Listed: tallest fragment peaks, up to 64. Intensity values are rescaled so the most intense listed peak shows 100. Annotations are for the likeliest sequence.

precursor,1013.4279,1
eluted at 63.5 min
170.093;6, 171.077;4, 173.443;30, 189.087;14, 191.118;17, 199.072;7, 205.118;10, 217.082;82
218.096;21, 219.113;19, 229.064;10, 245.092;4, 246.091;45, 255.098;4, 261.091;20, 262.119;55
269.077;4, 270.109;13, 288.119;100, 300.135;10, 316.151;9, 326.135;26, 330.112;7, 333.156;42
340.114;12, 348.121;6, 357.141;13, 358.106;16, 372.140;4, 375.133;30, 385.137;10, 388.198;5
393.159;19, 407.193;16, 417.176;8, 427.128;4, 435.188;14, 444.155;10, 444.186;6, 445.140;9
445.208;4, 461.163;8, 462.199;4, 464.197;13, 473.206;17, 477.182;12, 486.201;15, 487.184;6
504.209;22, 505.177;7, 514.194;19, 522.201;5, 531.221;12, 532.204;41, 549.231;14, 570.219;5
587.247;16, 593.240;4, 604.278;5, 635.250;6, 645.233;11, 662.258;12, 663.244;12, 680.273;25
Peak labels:
205.118 y2
217.082 b2
288.119 b3
435.188 b4
549.231 b5
680.273 b6
316.151 y3-H2O
417.176 b4-H2O
531.221 b5-H2O
532.204 b5-NH3
662.258 b6-H2O
663.244 b6-NH3
189.087 a2
407.193 a4
330.112 MES-H2O internal
333.156 AFN internal
348.121 MES internal
375.133 NME internal
393.159 FNM internal
462.199 EAFN internal
464.197 AFNM internal
522.201 FNME internal
Plausible peptides: {"SEAFNMESV": "confident"}
Modified residues: none
Monoisotopic mass: 1012.4172 Da
Error: +3.4 ppm
Protein: Pleckstrin homology domain-containing family H member 2 (PLEKHH2, Q8IVE3)
Protein positions: 565-573
Taxon: Homo sapiens
Neutral mass: 1012.421 Da

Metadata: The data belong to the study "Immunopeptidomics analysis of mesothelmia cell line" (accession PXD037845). Species of origin: Homo sapiens. Peptides analyzed as is, no protease digest. MS instrument: Orbitrap Fusion.